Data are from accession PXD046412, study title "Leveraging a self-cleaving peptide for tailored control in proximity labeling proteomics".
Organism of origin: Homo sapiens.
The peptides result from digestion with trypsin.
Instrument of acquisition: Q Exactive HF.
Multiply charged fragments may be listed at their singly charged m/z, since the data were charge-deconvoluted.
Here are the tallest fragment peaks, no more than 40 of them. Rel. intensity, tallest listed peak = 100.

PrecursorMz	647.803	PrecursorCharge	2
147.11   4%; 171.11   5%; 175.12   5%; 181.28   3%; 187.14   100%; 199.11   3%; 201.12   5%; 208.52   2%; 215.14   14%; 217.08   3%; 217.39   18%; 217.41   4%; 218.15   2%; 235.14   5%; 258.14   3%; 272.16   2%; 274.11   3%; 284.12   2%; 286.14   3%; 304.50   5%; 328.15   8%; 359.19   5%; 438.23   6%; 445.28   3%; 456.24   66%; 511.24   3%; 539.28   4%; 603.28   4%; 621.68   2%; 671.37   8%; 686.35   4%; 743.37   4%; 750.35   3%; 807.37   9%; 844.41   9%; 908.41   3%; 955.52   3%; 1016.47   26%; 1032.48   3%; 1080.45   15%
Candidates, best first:
#1 TLGDTGFM[+15.9949]PPDK: confident, 99%
Bonds covered: 9 of 11; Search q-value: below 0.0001; From protein: Serine/threonine-protein phosphatase PGAM5, mitochondrial (PGAM5, Q96HS1); Measured neutral mass: 1293.591 Da; Residues the ladder does not order: T1-L2, P10-D11
Ion assignments:
  147.11 y1 +K
  359.19 y3 +PD
  456.24 y4 +P
  603.28 y5 +M[+15.9949]
  750.35 y6 +F
  807.37 y7 +G
  908.41 y8 +T
  1080.45 y10 +GD
  215.14 b2 +TL
  272.16 b3 +G
  438.23 y4-H2O
  539.28 y5-CH4SO
  686.35 y6-CH4SO
  743.37 y7-CH4SO
  1016.47 y10-CH4SO
  187.14 a2
  171.11 int(LG)
  217.08 int(DT)
  274.11 int(GDT)
  286.14 int(LGD)